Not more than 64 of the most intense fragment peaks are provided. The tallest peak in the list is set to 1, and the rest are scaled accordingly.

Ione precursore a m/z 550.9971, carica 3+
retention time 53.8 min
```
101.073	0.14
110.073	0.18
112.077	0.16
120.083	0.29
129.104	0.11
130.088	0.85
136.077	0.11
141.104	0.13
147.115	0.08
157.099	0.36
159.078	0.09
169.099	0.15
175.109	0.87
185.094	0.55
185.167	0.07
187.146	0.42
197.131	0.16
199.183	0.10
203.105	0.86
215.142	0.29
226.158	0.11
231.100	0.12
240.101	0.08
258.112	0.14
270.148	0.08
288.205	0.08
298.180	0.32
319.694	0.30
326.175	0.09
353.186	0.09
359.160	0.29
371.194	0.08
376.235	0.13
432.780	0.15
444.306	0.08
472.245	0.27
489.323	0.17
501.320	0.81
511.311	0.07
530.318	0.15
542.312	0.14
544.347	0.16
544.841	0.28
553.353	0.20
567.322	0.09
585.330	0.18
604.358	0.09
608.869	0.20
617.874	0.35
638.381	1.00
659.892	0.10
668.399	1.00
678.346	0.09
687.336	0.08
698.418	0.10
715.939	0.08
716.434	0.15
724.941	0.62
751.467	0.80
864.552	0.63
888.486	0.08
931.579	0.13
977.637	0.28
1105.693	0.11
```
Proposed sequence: TTLTEQLLLHGGVIR
Confidence: 99%
Also possible: none found
Mods: none
Chemical formula: C73H127N21O22
Precursor mass error: +13.9 ppm
Cleavages seen: 10 of 14
Peak assignments:
```
101.073	0.14 <imm. Q>
110.073	0.18 <imm. H>
112.077	0.16 <?>
120.083	0.29 <?>
129.104	0.11 <int GV-CO>
130.088	0.85 <?>
136.077	0.11 <?>
141.104	0.13 <?>
147.115	0.08 <?>
157.099	0.36 <int GV>
159.078	0.09 <?>
169.099	0.15 <?>
175.109	0.87 <a2>
185.094	0.55 <b2-H2O>
185.167	0.07 <?>
187.146	0.42 <int TL-CO>
197.131	0.16 <int TL-H2O>
199.183	0.10 <?>
203.105	0.86 <b2>
215.142	0.29 <int TL>
226.158	0.11 <?>
231.100	0.12 <int TE>
240.101	0.08 <int EQ-H2O>
258.112	0.14 <int EQ>
270.148	0.08 <?>
288.205	0.08 <y2>
298.180	0.32 <b3-H2O>
319.694	0.30 <y6²⁺>
326.175	0.09 <?>
353.186	0.09 <int EQL-H2O>
359.160	0.29 <int TEQ>
371.194	0.08 <int EQL>
376.235	0.13 <y7²⁺>
432.780	0.15 <y8²⁺>
444.306	0.08 <?>
472.245	0.27 <int LTEQ>
489.323	0.17 <y9²⁺>
501.320	0.81 <y5>
511.311	0.07 <?>
530.318	0.15 <?>
542.312	0.14 <?>
544.347	0.16 <?>
544.841	0.28 <y10-NH3²⁺>
553.353	0.20 <y10²⁺>
567.322	0.09 <b10-NH3²⁺>
585.330	0.18 <?>
604.358	0.09 <?>
608.869	0.20 <y11-H2O²⁺>
617.874	0.35 <y11²⁺>
638.381	1.00 <y6>
659.892	0.10 <?>
668.399	1.00 <y12²⁺>
678.346	0.09 <?>
687.336	0.08 <?>
698.418	0.10 <?>
715.939	0.08 <y13-H2O²⁺>
716.434	0.15 <y13-NH3²⁺>
724.941	0.62 <y13²⁺>
751.467	0.80 <y7>
864.552	0.63 <y8>
888.486	0.08 <?>
931.579	0.13 <?>
977.637	0.28 <y9>
1105.693	0.11 <y10>
```

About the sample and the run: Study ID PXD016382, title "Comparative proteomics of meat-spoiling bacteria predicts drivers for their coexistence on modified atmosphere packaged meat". Conditions of this sample: material: bacterial cells; medium: meat simulation medium; time: exponential growth phase. The proteins had been digested by trypsin. Measured on Q Exactive HF-X (HCD).